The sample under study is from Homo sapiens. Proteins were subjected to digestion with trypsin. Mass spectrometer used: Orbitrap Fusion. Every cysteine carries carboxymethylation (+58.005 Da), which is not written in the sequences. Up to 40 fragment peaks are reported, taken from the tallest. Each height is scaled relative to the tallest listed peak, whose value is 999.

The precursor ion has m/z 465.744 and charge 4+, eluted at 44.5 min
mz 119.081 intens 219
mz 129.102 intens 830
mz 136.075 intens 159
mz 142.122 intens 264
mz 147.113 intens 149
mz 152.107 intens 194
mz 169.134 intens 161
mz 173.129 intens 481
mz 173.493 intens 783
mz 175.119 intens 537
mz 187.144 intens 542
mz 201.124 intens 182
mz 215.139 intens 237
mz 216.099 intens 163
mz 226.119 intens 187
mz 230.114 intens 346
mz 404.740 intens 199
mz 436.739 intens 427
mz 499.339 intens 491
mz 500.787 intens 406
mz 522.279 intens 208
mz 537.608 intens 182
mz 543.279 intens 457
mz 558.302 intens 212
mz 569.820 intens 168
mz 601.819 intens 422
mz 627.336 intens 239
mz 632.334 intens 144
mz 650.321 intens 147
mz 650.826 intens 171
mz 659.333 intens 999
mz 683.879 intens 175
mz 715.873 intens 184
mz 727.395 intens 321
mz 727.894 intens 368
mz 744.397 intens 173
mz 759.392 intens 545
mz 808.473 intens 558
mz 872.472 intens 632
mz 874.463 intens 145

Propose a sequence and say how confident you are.
LTQSLDSDKPM(ox)EPVKR
Confidence in the match: very strong, 99%

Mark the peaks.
[(175.119, "y1"), (499.339, "y4"), (872.472, "y7"), (436.739, "y7²⁺"), (500.787, "y8²⁺"), (558.302, "y9²⁺"), (601.819, "y10²⁺"), (659.333, "y11²⁺"), (715.873, "y12²⁺"), (759.392, "y13²⁺"), (215.139, "b2"), (543.279, "b10²⁺"), (808.473, "y7-CH4SO"), (404.740, "y7-CH4SO²⁺"), (569.820, "y10-CH4SO²⁺"), (627.336, "y11-CH4SO²⁺"), (650.321, "y11-H2O²⁺"), (650.826, "y11-NH3²⁺"), (683.879, "y12-CH4SO²⁺"), (727.395, "y13-CH4SO²⁺"), (187.144, "a2"), (173.129, "internal SL-CO"), (201.124, "internal SL"), (216.099, "internal QS"), (230.114, "internal TQ"), (727.894, "y13-CH4SO²⁺ isotope")]

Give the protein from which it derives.
Ras-associated and pleckstrin homology domains-containing protein 1 (RAPH1, Q70E73), residues 38 to 53.

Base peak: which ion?
The ion y11²⁺ accounts for m/z 659.333: the last 11 residues (DSDKPMEPVKR), charge 2+.

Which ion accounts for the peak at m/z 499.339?
At m/z 499.339 the ion is y4, which denotes the last 4 residues (PVKR), charge 1+.

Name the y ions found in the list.
y1, y4, y7, y8, y9, y10, y11, y12 and y13.